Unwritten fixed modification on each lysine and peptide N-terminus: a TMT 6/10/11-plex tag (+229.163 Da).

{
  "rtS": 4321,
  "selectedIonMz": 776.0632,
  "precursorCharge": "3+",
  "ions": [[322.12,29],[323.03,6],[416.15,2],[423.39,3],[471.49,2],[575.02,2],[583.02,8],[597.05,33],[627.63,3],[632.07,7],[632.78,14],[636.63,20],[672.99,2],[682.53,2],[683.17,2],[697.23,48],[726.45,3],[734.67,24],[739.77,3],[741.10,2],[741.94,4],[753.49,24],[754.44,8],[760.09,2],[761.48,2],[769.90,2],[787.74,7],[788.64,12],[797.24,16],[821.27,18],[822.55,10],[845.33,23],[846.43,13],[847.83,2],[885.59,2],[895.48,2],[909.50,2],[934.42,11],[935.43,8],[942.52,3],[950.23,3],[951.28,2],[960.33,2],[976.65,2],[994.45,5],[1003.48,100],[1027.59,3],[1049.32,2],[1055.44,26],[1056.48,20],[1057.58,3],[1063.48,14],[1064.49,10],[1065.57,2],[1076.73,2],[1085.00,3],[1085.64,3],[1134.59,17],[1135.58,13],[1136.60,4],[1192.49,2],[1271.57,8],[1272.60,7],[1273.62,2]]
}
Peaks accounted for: 322.12 = y(2), 821.27 = y(7), 934.42 = y(8), 1063.48 = y(9), 1134.59 = y(10), 1271.57 = y(11), 636.63 = y(11)^2, 416.15 = b(1), 942.52 = b(6), 1055.44 = b(7), 1192.49 = b(8), 597.05 = b(8)^2, 632.78 = b(9)^2, 697.23 = b(10)^2, 753.49 = b(11)^2, 1003.48 = b(16)^2, 845.33 = b(5) or b(13)^2, 1056.48 = b(7) M+1, 1064.49 = y(9) M+1, 1135.58 = y(10) M+1, 1272.60 = y(11) M+1
Best match: WFN[Ammonia-loss]GQPIHAELSPVTDFR
ID confidence: 0.55
Close rivals: WFNGQ[Ammonia-loss]PIHAELSPVTDFR, 0.20
Positional isomers that this scan does not fully resolve.
Observed mass: 2325.168 Da

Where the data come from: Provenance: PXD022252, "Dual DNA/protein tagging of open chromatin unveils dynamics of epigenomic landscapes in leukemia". The sample under study is from Homo sapiens. The sample: material: nuclear lysate; extract: streptavidin enrichment of biotin-tagged chromatin proteins. Proteins were proteolysed with trypsin. The measurements used LTQ Orbitrap as the mass spectrometer and CID for fragmentation. Fragment m/z values are accurate only to about 0.5.